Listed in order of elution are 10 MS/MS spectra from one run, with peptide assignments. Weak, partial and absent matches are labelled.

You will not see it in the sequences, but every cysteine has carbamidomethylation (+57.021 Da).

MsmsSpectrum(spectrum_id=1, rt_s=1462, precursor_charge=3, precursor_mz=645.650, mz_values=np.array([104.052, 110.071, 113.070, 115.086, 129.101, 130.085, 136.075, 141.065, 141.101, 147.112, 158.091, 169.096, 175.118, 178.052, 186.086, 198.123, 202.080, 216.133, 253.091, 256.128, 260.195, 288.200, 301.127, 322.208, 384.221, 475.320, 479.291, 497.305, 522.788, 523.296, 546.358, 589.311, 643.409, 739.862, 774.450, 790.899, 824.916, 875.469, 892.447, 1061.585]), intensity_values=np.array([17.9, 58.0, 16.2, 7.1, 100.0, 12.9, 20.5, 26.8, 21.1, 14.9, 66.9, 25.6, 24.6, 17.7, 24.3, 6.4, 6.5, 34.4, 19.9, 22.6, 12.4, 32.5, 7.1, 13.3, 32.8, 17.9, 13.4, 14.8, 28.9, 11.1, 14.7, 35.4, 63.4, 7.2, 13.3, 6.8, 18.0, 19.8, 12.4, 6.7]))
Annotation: y(1)+ +K 147.112, y(2)+ +I 260.195, y(4)+ +SK 475.320, y(5)+ +A 546.358, y(6)+ +P 643.409, y(6)++ 322.208, y(7)+ +M 774.450, y(10)+ +SVT 1061.585, b(2)+ +NA 186.086, y(1)-H2O+ 129.101, y(1)-NH3+ 130.085, y(10)-NH3++ 522.788, a(2)+ 158.091, PA-CO internal 141.101, PA internal 169.096, SK-H2O internal 198.123, NS internal 202.080, SK internal 216.133, HD internal 253.091, PAS internal 256.128, YH internal 301.127, PASK internal 384.221, PASKI internal 497.305, imm M 104.052, imm H 110.071, imm Y 136.075
Matches:
* NANSAYHDSVTMPASKIK selected as M+1 | 0.90
Elemental formula: C82H132N24O28S
Calculated monoisotopic mass: 1932.9364 Da
Matched intensity: 73%
Bonds covered: 8 of 17
From protein: Small ribosomal subunit protein uS8 (rpsH, P49399)
Taxon: Streptomyces coelicolor
Observed mass: 1933.928 Da (M+1 peak)

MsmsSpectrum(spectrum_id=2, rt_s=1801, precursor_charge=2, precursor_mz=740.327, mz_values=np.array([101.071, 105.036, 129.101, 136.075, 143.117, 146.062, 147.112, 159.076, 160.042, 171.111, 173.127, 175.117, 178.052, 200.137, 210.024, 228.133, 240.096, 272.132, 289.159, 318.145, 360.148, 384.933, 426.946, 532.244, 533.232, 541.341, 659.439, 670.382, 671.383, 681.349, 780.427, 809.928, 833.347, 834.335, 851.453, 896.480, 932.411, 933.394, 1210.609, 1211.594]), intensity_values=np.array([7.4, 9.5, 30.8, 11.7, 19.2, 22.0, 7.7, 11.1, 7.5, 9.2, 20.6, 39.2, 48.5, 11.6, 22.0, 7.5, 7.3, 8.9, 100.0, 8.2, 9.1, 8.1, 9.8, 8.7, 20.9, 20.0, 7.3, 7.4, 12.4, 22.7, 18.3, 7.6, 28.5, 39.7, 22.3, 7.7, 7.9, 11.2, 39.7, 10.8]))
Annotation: y(1)+ +R 175.117, y(2)+ +N 289.159, y(4)+ +EN[+0.9840] 533.232, y(6)+ +WD 834.335, y(7)+ +V 933.394, b(2)+ +LG 171.111, b(3)+ +M[+15.9949] 318.145, y(2)-NH3+ 272.132, a(2)+ 143.117, imm Q 101.071
Matches:
* LGM[+15.9949]TQVWDEN[+0.9840]NR | 0.95
Elemental formula: C61H94N18O23S
Calculated monoisotopic mass: 1478.6460 Da
Matched intensity: 36%
Bonds covered: 7 of 11
From protein: Large ribosomal subunit protein uL3 (rplC, Q9L0E0)
Taxon: Streptomyces coelicolor
Observed mass: 1478.639 Da

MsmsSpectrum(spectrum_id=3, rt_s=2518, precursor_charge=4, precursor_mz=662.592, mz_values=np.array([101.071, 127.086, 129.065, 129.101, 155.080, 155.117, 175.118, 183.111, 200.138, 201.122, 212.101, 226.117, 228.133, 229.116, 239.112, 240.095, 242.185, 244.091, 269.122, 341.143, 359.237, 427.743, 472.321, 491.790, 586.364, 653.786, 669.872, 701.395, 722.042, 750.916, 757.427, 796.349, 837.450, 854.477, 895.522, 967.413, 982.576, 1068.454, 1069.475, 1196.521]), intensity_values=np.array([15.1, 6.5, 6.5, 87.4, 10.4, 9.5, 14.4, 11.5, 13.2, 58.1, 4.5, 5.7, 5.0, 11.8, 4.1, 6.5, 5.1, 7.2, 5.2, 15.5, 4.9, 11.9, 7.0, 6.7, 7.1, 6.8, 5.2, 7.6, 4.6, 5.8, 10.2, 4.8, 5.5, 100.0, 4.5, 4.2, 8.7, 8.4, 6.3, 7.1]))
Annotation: y(1)+ +R 175.118, y(3)+ +AL 359.237, y(4)+ +L 472.321, y(5)+ +N 586.364, y(7)+ +GN 757.427, y(8)+ +P 854.477, y(8)++ 427.743, y(9)+ +K 982.576, y(9)++ 491.790, y(13)++ 669.872, y(21)+++ 722.042, b(2)+ +NL 228.133, y(8)-NH3+ 837.450, a(2)+ 200.138, GPG internal 212.101, PGA internal 226.117, GAD internal 244.091, PGN internal 269.122, PGAD internal 341.143, imm Q 101.071
Matches:
* NLQQGDRVEN[+0.9840]GPGADIKPGNNLALR | 0.60
* N[+0.9840]LQQGDRVENGPGADIKPGNNLALR | 0.15
* NLQQ[+0.9840]GDRVENGPGADIKPGNNLALR | 0.05
* NLQ[+0.9840]QGDRVENGPGADIKPGNNLALR | 0.05
* something unlisted | 0.15
From protein: Large ribosomal subunit protein uL2 (rplB, Q9L0D7)
Taxon: Streptomyces coelicolor
Observed mass: 2646.339 Da

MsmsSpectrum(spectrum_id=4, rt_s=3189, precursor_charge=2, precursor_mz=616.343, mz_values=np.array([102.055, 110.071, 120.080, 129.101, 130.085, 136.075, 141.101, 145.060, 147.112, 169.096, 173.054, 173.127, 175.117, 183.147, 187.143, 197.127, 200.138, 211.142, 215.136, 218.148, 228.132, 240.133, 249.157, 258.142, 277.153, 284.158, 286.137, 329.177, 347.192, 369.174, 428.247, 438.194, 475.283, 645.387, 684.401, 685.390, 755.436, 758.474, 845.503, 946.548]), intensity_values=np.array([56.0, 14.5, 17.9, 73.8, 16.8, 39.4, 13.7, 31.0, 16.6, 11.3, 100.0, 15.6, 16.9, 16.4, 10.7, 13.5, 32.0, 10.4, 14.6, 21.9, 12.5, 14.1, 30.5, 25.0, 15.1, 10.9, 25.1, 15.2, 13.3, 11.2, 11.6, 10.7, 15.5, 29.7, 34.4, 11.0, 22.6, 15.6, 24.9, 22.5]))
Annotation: y(1)+ +K 147.112, y(2)+ +A 218.148, y(3)+ +E 347.192, y(4)+ +K 475.283, y(6)+ +GL 645.387, y(7)+ +L 758.474, y(8)+ +S 845.503, y(9)+ +T 946.548, b(1)+ +[+43.0058]-E 173.054, b(2)+ +L 286.137, y(1)-H2O+ 129.101, y(1)-NH3+ 130.085, y(2)-H2O+ 200.138, y(3)-H2O+ 329.177, b(3)-H2O+ 369.174, a(1)+ 145.060, a(2)+ 258.142, LT-CO internal 187.143, LT-H2O internal 197.127, LT internal 215.136, GLKE internal 428.247, imm E 102.055
Matches:
* [+43.0058]-ELTSLGLKEAK | 0.90
Elemental formula: C53H94N14O19
Calculated monoisotopic mass: 1230.6820 Da
Matched intensity: 65%
Bonds covered: 9 of 10
From protein: Large ribosomal subunit protein bL12 (rplL, P41102)
Taxon: Streptomyces coelicolor
Observed mass: 1230.671 Da

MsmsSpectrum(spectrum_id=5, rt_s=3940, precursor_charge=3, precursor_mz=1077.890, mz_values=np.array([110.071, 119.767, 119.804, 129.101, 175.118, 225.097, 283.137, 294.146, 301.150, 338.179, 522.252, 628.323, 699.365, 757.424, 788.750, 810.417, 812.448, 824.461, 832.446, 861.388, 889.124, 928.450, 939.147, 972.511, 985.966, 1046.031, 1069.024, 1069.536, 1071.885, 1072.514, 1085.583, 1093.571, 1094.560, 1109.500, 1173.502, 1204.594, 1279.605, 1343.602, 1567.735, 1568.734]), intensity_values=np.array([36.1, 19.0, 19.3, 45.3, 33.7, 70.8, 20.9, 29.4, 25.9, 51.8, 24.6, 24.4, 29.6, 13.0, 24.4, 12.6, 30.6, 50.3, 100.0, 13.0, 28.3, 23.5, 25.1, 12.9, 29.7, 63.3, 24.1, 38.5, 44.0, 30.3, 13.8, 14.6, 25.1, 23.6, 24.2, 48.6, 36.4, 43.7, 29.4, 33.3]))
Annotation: y(1)+ +R 175.118, y(7)+ 824.461, y(10)+ +PGD 1093.571, y(15)++ 832.446, b(2)+ +SH 225.097, b(3)+ +L 338.179, b(15)+ 1567.735, b(20)++ 1069.536, precursor-NH3+++ 1071.885, imm H 110.071, b(15)+ iso1 1568.734
Matches:
* SHLLDSVDAASLRSDVPAFRPGDTVNVHVR selected as M+1 | 0.60
* something unlisted | 0.40
Observed mass: 3230.648 Da (M+1 peak)

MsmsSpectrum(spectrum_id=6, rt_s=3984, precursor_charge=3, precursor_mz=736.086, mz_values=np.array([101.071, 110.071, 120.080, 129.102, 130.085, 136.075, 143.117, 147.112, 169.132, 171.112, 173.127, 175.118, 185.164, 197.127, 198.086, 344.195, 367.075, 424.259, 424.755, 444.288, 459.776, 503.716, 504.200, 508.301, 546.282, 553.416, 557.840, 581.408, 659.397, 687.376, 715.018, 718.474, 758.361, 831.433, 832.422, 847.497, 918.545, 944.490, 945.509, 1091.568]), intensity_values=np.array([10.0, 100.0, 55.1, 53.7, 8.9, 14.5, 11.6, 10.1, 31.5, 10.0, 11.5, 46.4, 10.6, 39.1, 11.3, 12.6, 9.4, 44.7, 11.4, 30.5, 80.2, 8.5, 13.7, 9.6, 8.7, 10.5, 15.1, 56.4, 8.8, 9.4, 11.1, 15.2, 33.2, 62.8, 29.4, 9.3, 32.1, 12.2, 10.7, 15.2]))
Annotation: y(1)+ +R 175.118, y(7)+ 687.376, y(7)++ 344.195, y(9)+ +GS 831.433, y(11)+ +FL 1091.568, y(11)++ 546.282, b(5)+ 581.408, b(6)+ +H 718.474, b(7)+ +E 847.497, b(7)++ 424.259, b(8)+ +A 918.545, b(8)++ 459.776, b(9)++ +P 508.301, b(10)++ +V 557.840, a(5)+ 553.416, LG-CO internal 143.117, PV-CO internal 169.132, LG internal 171.112, PV internal 197.127, imm H 110.071, imm F 120.080
Matches:
* RLIVVHEAPVFLGSGAEIAAR selected as M+1 | 0.90
Elemental formula: C100H165N29O27
Calculated monoisotopic mass: 2204.2430 Da
Matched intensity: 69%
Bonds covered: 9 of 20
From protein: Branched-chain alpha keto acid dehydrogenase E1 beta subunit (bkdB1, Q9XA61)
Taxon: Streptomyces coelicolor
Observed mass: 2205.236 Da (M+1 peak)

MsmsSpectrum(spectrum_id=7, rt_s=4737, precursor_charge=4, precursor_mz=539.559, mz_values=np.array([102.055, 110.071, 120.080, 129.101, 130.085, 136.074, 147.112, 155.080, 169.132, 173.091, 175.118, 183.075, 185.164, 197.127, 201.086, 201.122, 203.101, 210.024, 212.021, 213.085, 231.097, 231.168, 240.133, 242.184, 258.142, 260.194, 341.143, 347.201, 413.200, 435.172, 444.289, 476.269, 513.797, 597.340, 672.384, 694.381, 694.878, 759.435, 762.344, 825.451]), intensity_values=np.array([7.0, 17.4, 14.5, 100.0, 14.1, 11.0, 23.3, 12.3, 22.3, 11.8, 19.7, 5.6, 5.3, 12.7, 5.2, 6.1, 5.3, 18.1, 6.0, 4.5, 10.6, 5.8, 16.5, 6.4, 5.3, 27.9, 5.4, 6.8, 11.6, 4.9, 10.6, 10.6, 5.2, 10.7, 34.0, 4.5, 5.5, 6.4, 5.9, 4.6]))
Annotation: y(1)+ +K 147.112, y(2)+ +L 260.194, y(4)+ +TD 476.269, y(6)+ +PV 672.384, b(2)+ +LK 242.184, y(1)-H2O+ 129.101, y(1)-NH3+ 130.085, PVTD internal 413.200, imm E 102.055
Matches:
* LKEELVTEAEKLVPVTDLK selected as M+1 | 0.90
Elemental formula: C97H168N22O32
Calculated monoisotopic mass: 2153.2195 Da
Matched intensity: 45%
Bonds covered: 5 of 18
From protein: DUF349 domain-containing protein (SCO1511, Q8CK26)
Taxon: Streptomyces coelicolor
Observed mass: 2154.207 Da (M+1 peak)

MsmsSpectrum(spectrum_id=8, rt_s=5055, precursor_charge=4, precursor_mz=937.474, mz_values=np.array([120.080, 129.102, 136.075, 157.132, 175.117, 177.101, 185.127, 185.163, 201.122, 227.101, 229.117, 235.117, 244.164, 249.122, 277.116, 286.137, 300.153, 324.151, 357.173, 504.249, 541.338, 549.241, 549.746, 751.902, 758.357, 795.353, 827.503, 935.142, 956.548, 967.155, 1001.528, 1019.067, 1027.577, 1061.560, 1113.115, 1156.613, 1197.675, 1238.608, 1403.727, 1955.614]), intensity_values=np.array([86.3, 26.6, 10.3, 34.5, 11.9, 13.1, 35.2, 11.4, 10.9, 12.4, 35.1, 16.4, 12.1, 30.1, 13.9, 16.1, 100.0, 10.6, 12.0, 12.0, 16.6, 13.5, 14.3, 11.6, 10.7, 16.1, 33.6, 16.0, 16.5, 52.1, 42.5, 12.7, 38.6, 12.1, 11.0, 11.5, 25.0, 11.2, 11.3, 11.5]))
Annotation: y(1)+ +R 175.117, y(5)+ 541.338, y(8)+ +GTK 827.503, y(9)+ +E 956.548, y(10)+ +A 1027.577, y(12)+ +GI 1197.675, y(19)++ 1019.067, y(22)++ +STS 1156.613, y(27)+++ 967.155, b(2)+ +AL 185.127, b(3)+ +D 300.153, a(2)+ 157.132, LD-CO internal 201.122, PE internal 227.101, LD internal 229.117, PH internal 235.117, DLG internal 286.137, PPE internal 324.151, imm F 120.080, imm Y 136.075
Matches:
* ALDLGFNDPPETYSTSPHLYTDLGIAEGTKGVLPR selected as M+2 | 0.85
* something unlisted | 0.15
Elemental formula: C168H258N42O55
Calculated monoisotopic mass: 3743.8683 Da
Matched intensity: 65%
Bonds covered: 11 of 34
From protein: RNA helicase (SCO5166, Q9FBJ2)
Taxon: Streptomyces coelicolor
Observed mass: 3745.867 Da (M+2 peak)

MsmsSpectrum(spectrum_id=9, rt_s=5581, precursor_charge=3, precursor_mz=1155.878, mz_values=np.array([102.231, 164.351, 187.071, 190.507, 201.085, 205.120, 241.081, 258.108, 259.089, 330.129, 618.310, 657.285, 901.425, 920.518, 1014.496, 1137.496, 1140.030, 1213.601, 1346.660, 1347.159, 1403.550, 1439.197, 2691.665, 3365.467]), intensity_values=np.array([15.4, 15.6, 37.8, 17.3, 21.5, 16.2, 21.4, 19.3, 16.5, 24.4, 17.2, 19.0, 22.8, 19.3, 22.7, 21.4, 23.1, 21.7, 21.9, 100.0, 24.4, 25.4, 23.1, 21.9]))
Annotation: y(4)+ 618.310, y(7)+ +PGE 901.425, y(24)++ 1346.660, y(26)++ +GQ 1439.197, b(2)+ +DA 187.071, b(3)+ +A 258.108, AEE internal 330.129, PGEPFE internal 657.285, y(24)++ iso1 1347.159
Matches:
* DAAEEAGQPVAFPRPGEPFEPAGELPGEAWWR selected as M+2 | 0.60
* something unlisted | 0.40
Observed mass: 3464.612 Da (M+2 peak)

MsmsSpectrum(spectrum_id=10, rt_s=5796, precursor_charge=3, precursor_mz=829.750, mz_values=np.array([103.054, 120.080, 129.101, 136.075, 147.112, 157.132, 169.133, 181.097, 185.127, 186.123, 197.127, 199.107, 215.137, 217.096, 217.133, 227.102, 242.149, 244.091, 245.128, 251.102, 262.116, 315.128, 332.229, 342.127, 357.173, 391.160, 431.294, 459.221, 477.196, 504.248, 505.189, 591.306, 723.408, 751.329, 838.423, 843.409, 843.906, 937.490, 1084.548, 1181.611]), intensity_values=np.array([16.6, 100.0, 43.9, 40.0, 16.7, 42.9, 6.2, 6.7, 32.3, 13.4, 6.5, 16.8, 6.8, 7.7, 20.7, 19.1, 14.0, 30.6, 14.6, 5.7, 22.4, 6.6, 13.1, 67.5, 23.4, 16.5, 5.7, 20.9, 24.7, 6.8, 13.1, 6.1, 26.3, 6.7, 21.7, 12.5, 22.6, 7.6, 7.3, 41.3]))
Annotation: y(1)+ +K 147.112, y(3)+ +GK 332.229, y(4)+ +V 431.294, y(6)+ +YE 723.408, y(7)+ +D 838.423, y(8)+ +V 937.490, y(9)+ +F 1084.548, y(10)+ +P 1181.611, y(10)++ 591.306, y(14)++ 843.409, b(2)+ +AL 185.127, y(1)-H2O+ 129.101, a(2)+ 157.132, GK internal 186.123, PE-CO internal 199.107, PF-CO internal 217.133, PE internal 227.102, NE internal 244.091, PF internal 245.128, FN internal 262.116, PED internal 342.127, NEL internal 357.173, FNE internal 391.160, PFVD internal 459.221, PEDY internal 505.189, PFVDYE internal 751.329, imm F 120.080, imm Y 136.075, y(14)++ iso1 843.906
Matches:
* ALFNELLPEDYPFVDYEVGKK selected as M+1 | 0.95
Elemental formula: C118H172N24O35
Calculated monoisotopic mass: 2485.2417 Da
Matched intensity: 87%
Bonds covered: 10 of 20
From protein: DNA-directed RNA polymerase subunit beta' (rpoC, Q8CJT1)
Taxon: Streptomyces coelicolor
Observed mass: 2486.228 Da (M+1 peak)

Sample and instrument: Origin (species): Streptomyces coelicolor A3(2). The study tests whether the antibiotic-responsive transcription factor WblC (WhiB7) changes the protein composition of ribosomes during tetracycline stress in Streptomyces coelicolor. 70S ribosome fractions from untreated wild type, tetracycline-treated wild type and tetracycline-treated ΔwblC cells were compared by label-free quantitative proteomics. The enzyme used for digestion was trypsin. The peptide ions were fragmented by HCD; the mass spectrometer was Q Exactive.